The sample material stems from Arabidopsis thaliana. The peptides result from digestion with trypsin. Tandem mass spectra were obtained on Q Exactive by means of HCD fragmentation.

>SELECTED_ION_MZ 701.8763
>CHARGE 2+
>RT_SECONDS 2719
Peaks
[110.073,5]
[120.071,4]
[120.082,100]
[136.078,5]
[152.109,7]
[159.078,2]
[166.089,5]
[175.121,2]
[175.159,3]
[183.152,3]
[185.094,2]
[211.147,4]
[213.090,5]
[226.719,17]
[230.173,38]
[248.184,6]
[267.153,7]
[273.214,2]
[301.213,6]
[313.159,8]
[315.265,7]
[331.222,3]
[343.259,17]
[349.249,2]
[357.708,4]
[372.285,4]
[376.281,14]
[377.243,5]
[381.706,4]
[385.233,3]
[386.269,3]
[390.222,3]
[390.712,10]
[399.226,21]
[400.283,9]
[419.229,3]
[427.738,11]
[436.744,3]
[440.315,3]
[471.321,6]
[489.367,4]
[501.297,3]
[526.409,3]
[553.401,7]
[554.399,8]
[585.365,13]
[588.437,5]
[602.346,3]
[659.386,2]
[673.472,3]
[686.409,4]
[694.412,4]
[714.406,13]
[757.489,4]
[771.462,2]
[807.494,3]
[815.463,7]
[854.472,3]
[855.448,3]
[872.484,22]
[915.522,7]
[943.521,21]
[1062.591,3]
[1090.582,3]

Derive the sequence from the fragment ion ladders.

Precursor record: m/z 701.8763 | charge 2+ | neutral mass 1401.738 Da.

From a start of one proton (1.007), the b ions read from the N-terminal end:
b1 301.213: +300.206 = A with the terminal +229.16
b2 400.283: +99.070 = V
b3 471.321: +71.038 = A
b4 585.365: +114.044 = N
b5 714.406: +129.041 = E
b6 815.463: +101.057 = T
b7 872.484: +57.021 = G
b8 943.521: +71.037 = A
b9 1090.582: +147.061 = F
Final b -> MH+ less water: 294.15 = a mass that would fit F + F

So far the sequence reads (+229.16)-AVANETGAF{294.15}, with masses in place of the unread parts.

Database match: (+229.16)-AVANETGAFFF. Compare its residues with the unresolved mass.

FF weighs 294.137, for the gap of 294.15.
Total: 1401.713 Da calculated, 1401.738 Da from the precursor.

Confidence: confident
What each peak is: 166.089 = y1 | 313.159 = y2 | 301.213 = b1 | 400.283 = b2 | 471.321 = b3 | 585.365 = b4 | 714.406 = b5 | 815.463 = b6 | 872.484 = b7 | 943.521 = b8 | 1090.582 = b9 | 854.472 = b7-H2O | 855.448 = b7-NH3 | 273.214 = a1 | 372.285 = a2 | 686.409 = a5 | 915.522 = a8 | 1062.591 = a9 | 159.078 = int TG | 120.082 = imm(F) | 230.173 = tag ion